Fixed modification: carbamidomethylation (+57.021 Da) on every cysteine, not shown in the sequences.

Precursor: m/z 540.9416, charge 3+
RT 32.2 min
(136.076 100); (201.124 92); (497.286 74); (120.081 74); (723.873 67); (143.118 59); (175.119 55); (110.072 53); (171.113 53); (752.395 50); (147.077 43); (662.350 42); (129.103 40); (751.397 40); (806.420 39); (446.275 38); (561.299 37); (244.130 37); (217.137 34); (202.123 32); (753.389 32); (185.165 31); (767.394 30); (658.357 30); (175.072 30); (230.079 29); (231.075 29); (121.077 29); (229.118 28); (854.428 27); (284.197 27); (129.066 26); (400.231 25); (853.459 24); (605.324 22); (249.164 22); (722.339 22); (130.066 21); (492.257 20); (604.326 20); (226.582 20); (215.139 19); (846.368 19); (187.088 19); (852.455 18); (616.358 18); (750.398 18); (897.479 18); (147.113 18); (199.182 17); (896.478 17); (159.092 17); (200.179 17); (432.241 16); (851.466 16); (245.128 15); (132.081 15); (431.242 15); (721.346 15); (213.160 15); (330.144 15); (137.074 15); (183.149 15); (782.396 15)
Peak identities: a2 = 147.077; b2 = 175.072; y1 = 175.119; y2-NH3 = 245.128; y4 = 446.275; y5 = 561.299; y12^2 = 658.357; y6 = 662.350; y13^2 = 723.873; y14^2 = 767.394; b8 = 846.368
Rank 1: SSMARPESLTDALSR
Probability correct: 99%
Competing matches: none close
Mods: none | Monoisotopic mass: 1619.7937 Da | Cleavages seen: 8 of 14 | Species: Arabidopsis thaliana | Precursor neutral mass: 1619.803 Da

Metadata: The sample analysed here came from Arabidopsis thaliana. Experimental condition: strain: Col-0; genotype: wild type; treatment: 15N metabolic labelling. The protein sample was treated with trypsin for digestion. Spectra from Orbitrap Exploris 240, fragmentation method HCD.